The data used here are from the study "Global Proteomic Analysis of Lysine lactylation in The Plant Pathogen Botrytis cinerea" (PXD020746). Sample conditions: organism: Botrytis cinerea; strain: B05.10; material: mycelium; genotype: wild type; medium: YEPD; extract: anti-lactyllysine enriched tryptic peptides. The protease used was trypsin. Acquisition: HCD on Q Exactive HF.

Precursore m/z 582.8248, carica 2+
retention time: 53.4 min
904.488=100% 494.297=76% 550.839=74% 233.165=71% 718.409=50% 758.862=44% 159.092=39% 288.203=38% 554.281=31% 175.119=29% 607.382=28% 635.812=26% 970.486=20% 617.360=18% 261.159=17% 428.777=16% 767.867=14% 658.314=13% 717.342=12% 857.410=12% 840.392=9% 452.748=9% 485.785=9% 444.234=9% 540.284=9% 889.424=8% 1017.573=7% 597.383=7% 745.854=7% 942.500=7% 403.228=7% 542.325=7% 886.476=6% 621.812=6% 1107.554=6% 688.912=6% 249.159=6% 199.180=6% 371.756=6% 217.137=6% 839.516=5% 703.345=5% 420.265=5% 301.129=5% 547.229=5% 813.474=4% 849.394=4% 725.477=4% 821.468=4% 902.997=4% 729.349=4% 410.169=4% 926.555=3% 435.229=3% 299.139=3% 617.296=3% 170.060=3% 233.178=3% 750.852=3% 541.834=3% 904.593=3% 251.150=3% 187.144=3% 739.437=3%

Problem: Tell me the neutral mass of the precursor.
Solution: Taking the proton mass 1.00728 off the m/z and then multiplying by 2 gives 1163.635 Da.

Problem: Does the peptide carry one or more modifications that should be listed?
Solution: Yes, list hydroxyisobutyrylation on K5.

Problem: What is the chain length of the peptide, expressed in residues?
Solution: Length: 8 residues.

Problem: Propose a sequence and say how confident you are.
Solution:
1) FLWTK[hydroxyisobutyryl]DLR: 90%

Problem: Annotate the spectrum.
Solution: 159.092 -> immonium W; 175.119 -> y1; 233.165 -> a2; 261.159 -> b2; 288.203 -> y2; 403.228 -> y3; 444.234 -> y6-17^2+; 452.748 -> y6^2+; 617.296 -> internal WTK[hydroxyisobutyryl]D; 617.360 -> y4; 718.409 -> y5; 886.476 -> y6-18; 904.488 -> y6; 1017.573 -> y7